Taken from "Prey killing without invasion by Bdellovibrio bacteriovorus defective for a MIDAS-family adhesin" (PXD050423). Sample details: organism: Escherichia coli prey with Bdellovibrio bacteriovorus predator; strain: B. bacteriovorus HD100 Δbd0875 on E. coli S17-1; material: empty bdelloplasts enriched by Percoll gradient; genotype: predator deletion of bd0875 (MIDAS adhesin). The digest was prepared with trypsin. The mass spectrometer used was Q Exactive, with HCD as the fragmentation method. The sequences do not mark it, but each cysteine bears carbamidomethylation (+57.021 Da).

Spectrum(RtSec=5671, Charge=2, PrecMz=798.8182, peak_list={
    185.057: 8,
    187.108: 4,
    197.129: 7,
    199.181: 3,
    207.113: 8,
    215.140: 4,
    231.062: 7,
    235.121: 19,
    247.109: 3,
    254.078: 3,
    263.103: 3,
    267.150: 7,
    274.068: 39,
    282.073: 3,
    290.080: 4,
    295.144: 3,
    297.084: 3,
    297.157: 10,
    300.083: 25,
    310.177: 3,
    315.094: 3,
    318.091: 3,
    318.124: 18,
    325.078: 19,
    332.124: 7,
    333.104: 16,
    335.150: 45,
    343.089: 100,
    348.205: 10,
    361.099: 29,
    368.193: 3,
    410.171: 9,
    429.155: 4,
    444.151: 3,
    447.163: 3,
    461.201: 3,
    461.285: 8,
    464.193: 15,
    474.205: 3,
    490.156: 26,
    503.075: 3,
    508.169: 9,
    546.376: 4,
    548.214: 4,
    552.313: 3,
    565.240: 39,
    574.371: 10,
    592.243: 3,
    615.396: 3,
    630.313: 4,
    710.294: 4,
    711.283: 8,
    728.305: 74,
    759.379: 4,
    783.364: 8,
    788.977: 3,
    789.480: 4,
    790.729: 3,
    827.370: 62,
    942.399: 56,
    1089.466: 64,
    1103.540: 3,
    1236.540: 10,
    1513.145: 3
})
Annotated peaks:
* 343.089 = b3-H2O
* 728.305 = y5
* 1089.466 = y8
* 827.370 = y6
* 942.399 = y7
* 335.150 = y2
* 274.068 = b2
* 565.240 = y4
* 361.099 = b3
* 490.156 = b4-H2O
* 318.124 = y2-NH3
* 333.104 = a3
* 464.193 = y3
* 1236.540 = y9
* 508.169 = b4
* 410.171 = int FFD
* 711.283 = y5-NH3
* 267.150 = int FF-CO
* 710.294 = y5-H2O
* 290.080 = int EC
* 548.214 = y4-NH3
* 263.103 = int FD
* 295.144 = int FF
* 447.163 = y3-NH3
Proposed peptide: (carb)-DDSFFDVYTECR
Reliability: 90%
Other contenders: none
Precursor error: +1.3 ppm
Backbone bonds with an ion: 9 of 11
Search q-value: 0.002
Measured neutral mass: 1595.622 Da